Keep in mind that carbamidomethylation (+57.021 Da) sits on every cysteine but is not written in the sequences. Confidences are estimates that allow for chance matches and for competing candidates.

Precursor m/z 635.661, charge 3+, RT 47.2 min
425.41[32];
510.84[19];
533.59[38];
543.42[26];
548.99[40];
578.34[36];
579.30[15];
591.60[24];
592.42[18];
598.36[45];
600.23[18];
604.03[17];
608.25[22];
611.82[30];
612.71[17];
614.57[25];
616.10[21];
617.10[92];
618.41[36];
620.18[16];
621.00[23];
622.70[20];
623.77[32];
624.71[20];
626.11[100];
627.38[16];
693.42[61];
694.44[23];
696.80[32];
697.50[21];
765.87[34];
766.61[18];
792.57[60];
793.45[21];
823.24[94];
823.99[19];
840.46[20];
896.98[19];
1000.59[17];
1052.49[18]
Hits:
  LFDHIVDCIVDFQKR (high)
Modified residues: only the fixed ones
Calculated mass: 1903.9615 Da
Matched intensity: 39%
Bonds covered: 8 of 14
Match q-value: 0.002
Measured neutral mass: 1903.961 Da
Residues the ladder does not order: L1-F2, I5-D7, F12-R15
Peak labels:
425.41[32] [n/a];
510.84[19] [y12 3+];
533.59[38] [y8 2+];
543.42[26] [n/a];
548.99[40] [n/a];
578.34[36] [y4];
579.30[15] [y4 isotope];
591.60[24] [n/a];
592.42[18] [n/a];
598.36[45] [n/a];
600.23[18] [n/a];
604.03[17] [n/a];
608.25[22] [b5-H2O];
611.82[30] [n/a];
612.71[17] [n/a];
614.57[25] [n/a];
616.10[21] [n/a];
617.10[92] [n/a];
618.41[36] [n/a];
620.18[16] [n/a];
621.00[23] [n/a];
622.70[20] [n/a];
623.77[32] [n/a];
624.71[20] [n/a];
626.11[100] [n/a];
627.38[16] [n/a];
693.42[61] [y5];
694.44[23] [y5 isotope];
696.80[32] [y11 2+];
697.50[21] [n/a];
765.87[34] [y12 2+];
766.61[18] [n/a];
792.57[60] [y6];
793.45[21] [y6 isotope];
823.24[94] [y13 2+];
823.99[19] [n/a];
840.46[20] [b7];
896.98[19] [n/a];
1000.59[17] [b8];
1052.49[18] [n/a]

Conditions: Sample source (organism): Mus musculus. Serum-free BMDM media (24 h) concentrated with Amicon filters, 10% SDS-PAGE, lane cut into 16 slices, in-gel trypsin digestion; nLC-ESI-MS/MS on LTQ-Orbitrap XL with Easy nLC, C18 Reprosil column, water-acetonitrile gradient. Sample details: run type: fraction series; material: bone marrow-derived macrophage conditioned medium; medium: serum-free medium; time: 24 hours culture; extract: SDS-PAGE gel slices, in-gel trypsin digest. For digestion, trypsin was used. MS2 resolution: low (0.5 m/z tolerance).